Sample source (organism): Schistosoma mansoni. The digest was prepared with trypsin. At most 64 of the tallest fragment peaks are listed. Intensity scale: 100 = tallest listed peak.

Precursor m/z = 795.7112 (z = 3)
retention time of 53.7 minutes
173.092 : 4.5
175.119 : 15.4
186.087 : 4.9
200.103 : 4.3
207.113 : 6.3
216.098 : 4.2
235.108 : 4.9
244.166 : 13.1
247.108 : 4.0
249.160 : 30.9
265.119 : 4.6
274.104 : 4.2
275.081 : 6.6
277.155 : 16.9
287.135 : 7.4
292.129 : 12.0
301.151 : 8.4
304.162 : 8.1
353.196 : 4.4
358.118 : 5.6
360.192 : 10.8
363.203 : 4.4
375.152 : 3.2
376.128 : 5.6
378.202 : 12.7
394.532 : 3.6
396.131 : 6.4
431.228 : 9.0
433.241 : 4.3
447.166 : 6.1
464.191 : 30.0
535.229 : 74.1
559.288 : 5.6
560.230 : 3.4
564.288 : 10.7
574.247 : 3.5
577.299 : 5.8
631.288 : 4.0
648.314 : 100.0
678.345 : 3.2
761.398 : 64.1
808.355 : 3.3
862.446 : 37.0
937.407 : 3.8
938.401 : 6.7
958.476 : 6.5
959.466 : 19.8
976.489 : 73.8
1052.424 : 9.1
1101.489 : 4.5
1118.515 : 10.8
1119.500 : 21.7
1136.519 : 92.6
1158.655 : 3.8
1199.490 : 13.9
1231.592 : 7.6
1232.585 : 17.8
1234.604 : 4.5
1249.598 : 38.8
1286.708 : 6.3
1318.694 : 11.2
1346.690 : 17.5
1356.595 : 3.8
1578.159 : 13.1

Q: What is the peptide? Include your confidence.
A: IYTAQTGDTGQLC(+57.02)NTLLAC(+57.02)ER
Confidence in the match: firm

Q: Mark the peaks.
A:
- y_1 +R, 175.119
- y_2 +E, 304.162
- y_3 +C(+57.02), 464.191
- y_4 +A, 535.229
- y_5 +L, 648.314
- y_6 +L, 761.398
- y_7 +T, 862.446
- y_8 +N, 976.489
- b_2 +IY, 277.155
- b_3 +T, 378.202
- b_5 +AQ, 577.299
- b_6 +T, 678.345
- b_11, 1136.519
- b_12 +L, 1249.598
- y_2-NH3, 287.135
- y_3-NH3, 447.166
- y_5-NH3, 631.288
- y_8-H2O, 958.476
- y_8-NH3, 959.466
- b_3-H2O, 360.192
- b_4-H2O, 431.228
- b_5-H2O, 559.288
- b_11-H2O, 1118.515
- b_11-NH3, 1119.500
- b_12-H2O, 1231.592
- b_12-NH3, 1232.585
- a_2, 249.160
- internal TA, 173.092
- internal GQ, 186.087
- internal AQ, 200.103
- internal NT, 216.098
- internal YT-H2O, 247.108
- internal YT, 265.119
- internal TGD, 274.104
- internal C(+57.02)N, 275.081
- internal TAQ, 301.151
- internal C(+57.02)NT-H2O, 358.118
- internal TGDT, 375.152
- internal C(+57.02)NT, 376.128

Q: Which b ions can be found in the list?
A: b2, b3, b5, b6, b11 and b12.

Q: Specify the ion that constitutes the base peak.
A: That's y_5 at m/z 648.314, in other words the last 5 residues (LACER), charge 1+.